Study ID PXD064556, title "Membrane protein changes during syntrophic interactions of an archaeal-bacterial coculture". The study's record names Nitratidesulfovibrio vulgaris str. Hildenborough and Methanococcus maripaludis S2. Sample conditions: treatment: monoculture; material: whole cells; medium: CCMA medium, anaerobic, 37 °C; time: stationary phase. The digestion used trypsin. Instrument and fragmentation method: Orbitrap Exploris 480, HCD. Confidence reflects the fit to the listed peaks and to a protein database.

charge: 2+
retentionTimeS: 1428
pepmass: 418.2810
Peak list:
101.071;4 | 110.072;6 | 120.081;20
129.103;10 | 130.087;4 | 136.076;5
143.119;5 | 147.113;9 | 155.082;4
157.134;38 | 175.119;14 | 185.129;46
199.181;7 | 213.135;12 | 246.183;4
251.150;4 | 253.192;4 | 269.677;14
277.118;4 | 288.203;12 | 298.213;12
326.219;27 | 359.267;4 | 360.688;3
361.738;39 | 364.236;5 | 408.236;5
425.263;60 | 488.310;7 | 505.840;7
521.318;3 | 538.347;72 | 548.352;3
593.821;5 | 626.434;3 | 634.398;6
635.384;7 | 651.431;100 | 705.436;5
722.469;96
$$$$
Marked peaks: 175.12 -> y1 +R, 288.20 -> y2 +L, 425.26 -> y3 +H, 538.35 -> y4 +L, 269.68 -> y4++, 651.43 -> y5 +L, 326.22 -> y5++, 722.47 -> y6 +A, 361.74 -> y6++, 185.13 -> b2 +IA, 298.21 -> b3 +L, 548.35 -> b5 +LH, 408.24 -> y3-NH3, 521.32 -> y4-NH3, 634.40 -> y5-NH3, 705.44 -> y6-NH3, 157.13 -> a2, 251.15 -> int LH, 364.24 -> int LLH, 110.07 -> immonium H
Ranking:
1. IALLHLR 50%
2. IALIHLR 50%
Mass alone cannot separate the I and L versions.
Neutral mass: 834.547 Da